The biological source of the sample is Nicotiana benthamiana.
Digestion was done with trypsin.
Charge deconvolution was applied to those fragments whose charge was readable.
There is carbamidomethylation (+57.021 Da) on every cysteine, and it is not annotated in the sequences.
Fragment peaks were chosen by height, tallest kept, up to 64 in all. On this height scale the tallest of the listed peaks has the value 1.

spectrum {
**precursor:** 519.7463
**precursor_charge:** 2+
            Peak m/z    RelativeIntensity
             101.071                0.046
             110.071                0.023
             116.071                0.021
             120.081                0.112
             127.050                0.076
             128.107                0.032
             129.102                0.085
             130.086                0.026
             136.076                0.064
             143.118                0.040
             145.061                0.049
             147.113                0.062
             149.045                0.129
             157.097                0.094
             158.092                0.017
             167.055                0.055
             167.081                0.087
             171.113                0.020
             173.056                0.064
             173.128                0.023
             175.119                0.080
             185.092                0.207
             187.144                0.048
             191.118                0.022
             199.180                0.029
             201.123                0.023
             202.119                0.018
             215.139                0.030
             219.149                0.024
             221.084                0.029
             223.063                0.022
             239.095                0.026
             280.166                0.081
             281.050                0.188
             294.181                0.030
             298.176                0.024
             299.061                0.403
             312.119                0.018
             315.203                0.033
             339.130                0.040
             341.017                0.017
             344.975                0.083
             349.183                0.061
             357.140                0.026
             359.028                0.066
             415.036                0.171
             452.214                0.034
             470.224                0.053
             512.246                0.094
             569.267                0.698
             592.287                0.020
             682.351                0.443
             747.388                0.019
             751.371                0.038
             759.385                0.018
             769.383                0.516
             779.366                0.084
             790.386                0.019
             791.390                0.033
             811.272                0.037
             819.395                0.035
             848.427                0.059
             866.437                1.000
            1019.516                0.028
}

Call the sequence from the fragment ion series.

Precursor record: m/z 519.7463 | charge 2+ | neutral mass 1037.478 Da.

y series | from C-terminus | start H2O + H+ (19.018):
y1 175.119: +156.101 = R
y3 349.183: +174.064 = tentatively S + S
y4 512.246: +163.063 = Y
y5 569.267: +57.021 = G
y6 682.351: +113.084 = L/I
y7 769.383: +87.032 = S
y8 866.437: +97.054 = P
From the last y ion to the intact peptide (MH+): 172.05 = a gap that fits D + G (order open)

b ladder as read from the N-terminus, with a proton (1.007) as the base:
b2 173.056: +172.049 = a gap that fits D + G (order open)
b4 357.140: +184.084 = a gap that fits P + S (order open)
b5 470.224: +113.084 = L/I

Together the steps give [172.049]PSLGY[174.064]R, with each open stretch written as its mass. Leu and Ile weigh the same, so both are written L.

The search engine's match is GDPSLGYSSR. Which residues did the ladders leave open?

- GD: calculated 172.048, observed 172.049
- SS: calculated 174.064, observed 174.064
Total: 1037.478 Da calculated, 1037.478 Da from the precursor.

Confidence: 99%
Marked peaks: 175.119 = y1, 349.183 = y3, 512.246 = y4, 569.267 = y5, 682.351 = y6, 769.383 = y7, 866.437 = y8, 173.056 = b2, 357.140 = b4, 470.224 = b5, 158.092 = y1-NH3, 751.371 = y7-H2O, 848.427 = y8-H2O, 339.130 = b4-H2O, 452.214 = b5-H2O, 145.061 = a2, 143.118 = int(LG-CO), 157.097 = int(PS-CO), 167.081 = int(PS-H2O), 171.113 = int(LG), 173.128 = int(SL-CO), 185.092 = int(PS), 201.123 = int(SL), 280.166 = int(PSL-H2O), 298.176 = int(PSL), 136.076 = imm. Y